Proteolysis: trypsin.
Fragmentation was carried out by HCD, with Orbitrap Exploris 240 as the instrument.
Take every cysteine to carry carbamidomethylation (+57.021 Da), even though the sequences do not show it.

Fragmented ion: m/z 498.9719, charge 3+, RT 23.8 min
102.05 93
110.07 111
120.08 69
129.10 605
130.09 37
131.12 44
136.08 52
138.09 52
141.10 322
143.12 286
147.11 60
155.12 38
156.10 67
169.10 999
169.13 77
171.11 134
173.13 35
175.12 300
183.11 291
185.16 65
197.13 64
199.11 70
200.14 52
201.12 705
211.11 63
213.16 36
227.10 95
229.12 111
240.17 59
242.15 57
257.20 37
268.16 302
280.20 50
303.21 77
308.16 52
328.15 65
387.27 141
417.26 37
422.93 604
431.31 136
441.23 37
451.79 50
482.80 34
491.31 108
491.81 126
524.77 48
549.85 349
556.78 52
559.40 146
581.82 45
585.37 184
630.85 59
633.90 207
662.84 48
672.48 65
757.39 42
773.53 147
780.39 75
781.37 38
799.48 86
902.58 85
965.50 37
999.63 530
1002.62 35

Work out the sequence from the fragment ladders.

A neutral mass of 1493.894 Da follows from the precursor at m/z 498.9719 with charge 3+.

y ions: C-terminus first, starting mass water plus a proton (19.018):
y1 175.12: +156.10 = R
y2 303.21: +128.09 = K
y3 431.31: +128.10 = K
y4 559.40: +128.09 = K
y5 672.48: +113.08 = L/I
y6 773.53: +101.05 = T
y7 902.58: +129.05 = E
y8 999.63: +97.05 = P
Remaining mass between the last y ion and MH+: 495.27 = residues not identified by this step

Reading, N- to C-terminus: [gap 495.27]PETLKKKR (unresolved stretches are given as masses). L stands for leucine or isoleucine, which have the same mass.

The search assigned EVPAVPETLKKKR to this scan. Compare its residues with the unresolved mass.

EVPAV accounts for the 495.27 gap (calc. 495.269).
Peptide mass: 1493.893 Da (calculated).

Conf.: confident
Annotation: 169.10 (internal-PA); 201.12 (a(2)); 422.93 (y(11)(3+)); 999.63 (y(8)); 549.85 (y(9)(2+)); 141.10 (internal-PA-CO); 268.16 (internal-VPA); 175.12 (y(1)); 143.12 (internal-AV-CO); 633.90 (y(11)(2+)); 585.37 (y(10)(2+)); 773.53 (y(6)); 559.40 (y(4)); 387.27 (y(6)(2+)); 431.31 (y(3)); 171.11 (internal-AV); 229.12 (b(2)); 491.31 (y(8)-H2O(2+)); 227.10 (internal-PE); 102.05 (a(1)); 902.58 (y(7)); 169.13 (internal-VP-CO); 303.21 (y(2)); 199.11 (internal-PE-CO); 672.48 (y(5)); 328.15 (internal-PET); 197.13 (internal-VP); 211.11 (b(2)-H2O); 308.16 (b(3)-H2O); 451.79 (y(7)(2+)); 280.20 (y(4)(2+)); 441.23 (internal-PETL); 257.20 (internal-KK)